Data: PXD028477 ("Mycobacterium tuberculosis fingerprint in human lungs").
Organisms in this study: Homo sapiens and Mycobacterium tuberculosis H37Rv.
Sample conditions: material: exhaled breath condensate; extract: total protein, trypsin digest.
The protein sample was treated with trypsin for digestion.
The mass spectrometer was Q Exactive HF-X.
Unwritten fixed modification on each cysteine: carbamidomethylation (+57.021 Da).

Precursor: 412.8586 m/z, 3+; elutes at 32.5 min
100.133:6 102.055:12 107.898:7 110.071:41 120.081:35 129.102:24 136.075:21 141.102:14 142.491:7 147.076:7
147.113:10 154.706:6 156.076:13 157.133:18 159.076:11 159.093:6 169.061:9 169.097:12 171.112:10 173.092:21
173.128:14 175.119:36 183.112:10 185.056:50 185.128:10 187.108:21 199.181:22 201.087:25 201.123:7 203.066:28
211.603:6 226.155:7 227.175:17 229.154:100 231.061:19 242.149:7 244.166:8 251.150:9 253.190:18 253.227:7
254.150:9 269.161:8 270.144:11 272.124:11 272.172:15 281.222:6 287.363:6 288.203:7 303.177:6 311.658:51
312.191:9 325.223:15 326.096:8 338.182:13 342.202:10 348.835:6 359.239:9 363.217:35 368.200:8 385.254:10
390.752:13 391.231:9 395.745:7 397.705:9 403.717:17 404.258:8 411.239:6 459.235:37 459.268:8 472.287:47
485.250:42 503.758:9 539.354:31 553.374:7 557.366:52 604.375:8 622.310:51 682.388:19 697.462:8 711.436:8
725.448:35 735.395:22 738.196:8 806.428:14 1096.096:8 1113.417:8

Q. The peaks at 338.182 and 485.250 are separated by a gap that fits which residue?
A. The two peaks differ by 147.068; this matches phenylalanine (F), residue mass 147.068.

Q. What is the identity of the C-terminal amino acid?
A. Arginine, R.

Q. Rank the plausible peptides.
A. DDAEALHFYR
Match probability: 99%
Could also be: -

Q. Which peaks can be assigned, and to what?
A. 102.055 imm E | 110.071 imm H | 120.081 imm F | 136.075 imm Y | 175.119 y_1 | 203.066 a_2 | 231.061 b_2 | 272.124 int AEA | 311.658 y_4^2 | 338.182 y_2 | 368.200 y_5^2 | 403.717 y_6^2 | 459.235 y_7-H2O^2 | 485.250 y_3 | 503.758 y_8^2 | 622.310 y_4 | 735.395 y_5 | 806.428 y_6

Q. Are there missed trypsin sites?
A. None were missed.

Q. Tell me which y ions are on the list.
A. y1, y2, y3, y4, y5, y6 and y8.

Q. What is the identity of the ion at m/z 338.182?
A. m/z 338.182 is labelled y_2, which refers to the last 2 residues (YR), charge 1+.